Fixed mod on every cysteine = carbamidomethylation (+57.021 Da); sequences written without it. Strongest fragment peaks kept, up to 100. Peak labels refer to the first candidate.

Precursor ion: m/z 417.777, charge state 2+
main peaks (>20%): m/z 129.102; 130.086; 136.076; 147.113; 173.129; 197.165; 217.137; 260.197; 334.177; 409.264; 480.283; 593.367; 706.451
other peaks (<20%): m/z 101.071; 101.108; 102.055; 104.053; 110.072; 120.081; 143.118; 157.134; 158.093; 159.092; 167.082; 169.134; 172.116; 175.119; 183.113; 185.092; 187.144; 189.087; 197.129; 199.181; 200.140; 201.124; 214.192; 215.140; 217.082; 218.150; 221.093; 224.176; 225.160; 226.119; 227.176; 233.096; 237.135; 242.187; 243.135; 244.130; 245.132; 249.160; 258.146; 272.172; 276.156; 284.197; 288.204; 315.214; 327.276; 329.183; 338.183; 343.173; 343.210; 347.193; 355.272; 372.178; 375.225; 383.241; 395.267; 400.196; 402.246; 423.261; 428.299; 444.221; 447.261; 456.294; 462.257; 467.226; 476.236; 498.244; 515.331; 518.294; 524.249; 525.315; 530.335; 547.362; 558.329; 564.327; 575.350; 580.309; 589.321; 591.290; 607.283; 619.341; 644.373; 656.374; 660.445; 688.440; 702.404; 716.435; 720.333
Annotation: 147.113: y(1) +K | 260.197: y(2) +I | 423.261: y(3) +Y | 480.283: y(4) +G | 593.367: y(5) +L | 706.451: y(6) +I | 242.187: b(2) +KI | 355.272: b(3) +L | 575.350: b(5) +GY | 688.440: b(6) +I | 129.102: y(1)-H2O | 130.086: y(1)-NH3 | 224.176: b(2)-H2O | 225.160: b(2)-NH3 | 395.267: b(4)-NH3 | 558.329: b(5)-NH3 | 101.108: a(1) | 214.192: a(2) | 327.276: a(3) | 547.362: a(5) | 660.445: a(6) | 409.264: p-NH3^2+ | 284.197: ILG internal | 334.177: LGY internal | 447.261: ILGY internal | 136.076: immonium Y
Leading candidate: KILGYIK
Assignment confidence: 65%
Not ruled out: KLLGYLK 30%
I/L variants: identical fragment masses.
Measured neutral mass: 833.539 Da
Further peaks fit a co-eluting peptide: RADTYELQVR (3+), giving 175.119: y(1) | 343.173: b(3) | 402.246: y(3) | 444.221: b(4) | 515.331: y(4) | 607.283: b(5) | 644.373: y(5)

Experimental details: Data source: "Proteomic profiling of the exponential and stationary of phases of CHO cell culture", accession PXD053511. The sample derives from Cricetulus griseus. Sample details: strain: CHO-K1GS (non-antibody producing); material: cell pellet; medium: CD FortiCHO with 4 mM L-glutamine; treatment: cycloheximide before harvest; dose: 100 µg/ml for 5 min; time: 96 h (exponential phase). The proteins had been digested by trypsin. MS/MS on Orbitrap Eclipse, fragmentation by HCD.